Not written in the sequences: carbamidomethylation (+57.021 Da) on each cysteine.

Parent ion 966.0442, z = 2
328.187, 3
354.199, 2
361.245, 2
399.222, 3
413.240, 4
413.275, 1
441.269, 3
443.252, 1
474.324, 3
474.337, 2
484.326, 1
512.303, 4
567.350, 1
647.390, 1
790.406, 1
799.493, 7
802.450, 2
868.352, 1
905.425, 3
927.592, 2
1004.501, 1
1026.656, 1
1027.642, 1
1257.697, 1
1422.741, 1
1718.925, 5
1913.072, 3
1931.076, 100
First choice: IVDLAYDDVKPLDILTK (confident, 99%)
Formula: C89H147N19O28
Precursor error: +3.9 ppm
Protein match: D-xylonate dehydratase (xylD, Q9A9Z2)
Residues: 249-265
Organism: Caulobacter vibrioides
Annotation:
361.25: y3
474.32: y4
799.49: y7
927.59: y8
1026.66: y9
802.45: y14++
1718.93: y15
328.19: b3
441.27: b4
512.30: b5
790.41: b7
905.43: b8
1004.50: b9
413.28: a4
1931.08: parent
399.22: int(VDLA)
443.25: int(DILT)

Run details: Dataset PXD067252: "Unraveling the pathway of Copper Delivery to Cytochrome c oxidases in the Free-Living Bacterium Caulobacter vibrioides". The sample is from Caulobacter vibrioides NA1000. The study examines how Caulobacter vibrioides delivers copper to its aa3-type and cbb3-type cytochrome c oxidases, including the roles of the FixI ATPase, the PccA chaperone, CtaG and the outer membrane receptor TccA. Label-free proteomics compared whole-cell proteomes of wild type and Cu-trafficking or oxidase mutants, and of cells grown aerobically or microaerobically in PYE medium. The sample: strain: NA1000; material: whole cells. Peptides were generated by digestion with trypsin. Measurements were performed with timsTOF Pro as the instrument.